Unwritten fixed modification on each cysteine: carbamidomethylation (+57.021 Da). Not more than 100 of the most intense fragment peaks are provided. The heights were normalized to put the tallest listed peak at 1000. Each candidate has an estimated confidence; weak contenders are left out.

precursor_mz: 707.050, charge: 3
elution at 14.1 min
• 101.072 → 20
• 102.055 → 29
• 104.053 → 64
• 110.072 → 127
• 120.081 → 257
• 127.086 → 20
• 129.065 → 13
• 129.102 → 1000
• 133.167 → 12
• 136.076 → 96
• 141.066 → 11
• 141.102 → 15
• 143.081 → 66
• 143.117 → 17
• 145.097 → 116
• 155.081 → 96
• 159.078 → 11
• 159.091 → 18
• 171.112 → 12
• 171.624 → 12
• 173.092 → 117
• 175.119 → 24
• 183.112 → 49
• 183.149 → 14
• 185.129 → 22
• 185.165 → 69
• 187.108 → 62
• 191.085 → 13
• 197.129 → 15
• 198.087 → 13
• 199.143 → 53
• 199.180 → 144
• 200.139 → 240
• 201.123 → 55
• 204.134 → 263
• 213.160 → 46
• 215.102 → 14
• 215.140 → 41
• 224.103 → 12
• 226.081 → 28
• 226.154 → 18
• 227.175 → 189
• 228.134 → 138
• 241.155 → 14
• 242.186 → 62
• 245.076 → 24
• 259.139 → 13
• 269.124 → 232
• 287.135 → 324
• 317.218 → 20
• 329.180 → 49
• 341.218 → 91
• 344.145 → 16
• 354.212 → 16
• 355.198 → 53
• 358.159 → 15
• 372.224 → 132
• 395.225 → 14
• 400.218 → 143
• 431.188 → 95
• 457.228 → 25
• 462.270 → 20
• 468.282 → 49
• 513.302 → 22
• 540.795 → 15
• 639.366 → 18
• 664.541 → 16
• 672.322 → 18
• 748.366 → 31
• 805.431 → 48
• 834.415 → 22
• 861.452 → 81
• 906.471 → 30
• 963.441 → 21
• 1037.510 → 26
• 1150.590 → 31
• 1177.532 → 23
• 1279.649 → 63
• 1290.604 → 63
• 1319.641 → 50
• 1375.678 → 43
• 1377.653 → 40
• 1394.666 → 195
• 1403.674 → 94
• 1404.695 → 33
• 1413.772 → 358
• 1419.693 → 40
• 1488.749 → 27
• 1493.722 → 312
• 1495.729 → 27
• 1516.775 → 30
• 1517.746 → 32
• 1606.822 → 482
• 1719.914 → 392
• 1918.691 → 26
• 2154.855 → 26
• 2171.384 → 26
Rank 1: ATNILLVDEIMRAGMSSLKG (prob. 0.99)
Formula: C90H159N25O29S2
Theoretical neutral mass: 2118.1177 Da
Bonds covered: 10 of 19
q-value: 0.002
Protein match: T-complex protein 1 subunit zeta (Cct6a, P80317)
Position in protein: 512-531
Species: Mus musculus
Neutral mass: 2118.128 Da
Stretches of unproven order: A1-T2, L6-V7, E9-I10, R12-S17, K19-G20
Explained peaks: {"Imm-E": 102.06, "Imm-M": 104.05, "a2": 145.10, "b2-18": 155.08, "b2": 173.09, "y2-17": 187.11, "y2": 204.13, "a3": 259.14, "b3-18": 269.12, "b3": 287.14, "y3": 317.22, "internal TNI": 329.18, "internal NIL": 341.22, "internal VDE": 344.15, "internal DEI": 358.16, "a4": 372.22, "b4": 400.22, "internal LVDE": 457.23, "b5": 513.30, "y9": 906.47, "y10": 1037.51, "y12": 1279.65, "y13-17": 1377.65, "y13": 1394.67, "y15": 1606.82, "y16": 1719.91}

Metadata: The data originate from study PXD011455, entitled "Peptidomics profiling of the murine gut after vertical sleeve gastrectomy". Organism(s): Mus musculus. Sample details: extract: 80% acetonitrile supernatant, HLB solid phase extraction, reduced and alkylated peptides. Enzyme: none (no digestion step). What were the spectra measured on? Q Exactive.